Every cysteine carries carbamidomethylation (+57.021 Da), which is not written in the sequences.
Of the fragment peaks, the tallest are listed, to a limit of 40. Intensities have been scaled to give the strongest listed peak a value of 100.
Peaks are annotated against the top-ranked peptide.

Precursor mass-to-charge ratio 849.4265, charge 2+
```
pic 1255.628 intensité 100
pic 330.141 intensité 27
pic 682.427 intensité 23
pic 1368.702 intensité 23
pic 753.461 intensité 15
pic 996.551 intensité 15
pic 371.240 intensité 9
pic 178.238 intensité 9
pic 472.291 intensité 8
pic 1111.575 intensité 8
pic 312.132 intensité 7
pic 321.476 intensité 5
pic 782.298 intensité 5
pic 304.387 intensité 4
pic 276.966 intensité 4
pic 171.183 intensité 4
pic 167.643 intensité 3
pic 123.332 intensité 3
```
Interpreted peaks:
- b3-H2O, 312.132
- b3, 330.141
- y3, 371.240
- y4, 472.291
- y6, 682.427
- y7, 753.461
- y9, 996.551
- y10, 1111.575
- y12, 1255.628
- y13, 1368.702
Best candidate: NSQIGSDNEAPITPVR (prob. 99%)
Formula: C70H116N22O27
Theoretical neutral mass: 1696.8380 Da
Matched intensity: 87%
Cleavages seen: 8 of 15
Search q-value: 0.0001
Order not shown by the fragments: N1-Q3, G5-S6, N8-E9, P11-I12, P14-R16

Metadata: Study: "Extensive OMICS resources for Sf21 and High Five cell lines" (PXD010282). The study covers Spodoptera frugiperda and Trichoplusia ni. Experimental condition: strain: High Five; material: cells; extract: tryptic peptides, high pH reversed-phase prefractionated; method: MaxQuant Andromeda peak list, HCD FTMS. The peptides result from digestion with trypsin. Where isotope peaks gave a fragment's charge, it was converted to its singly charged m/z.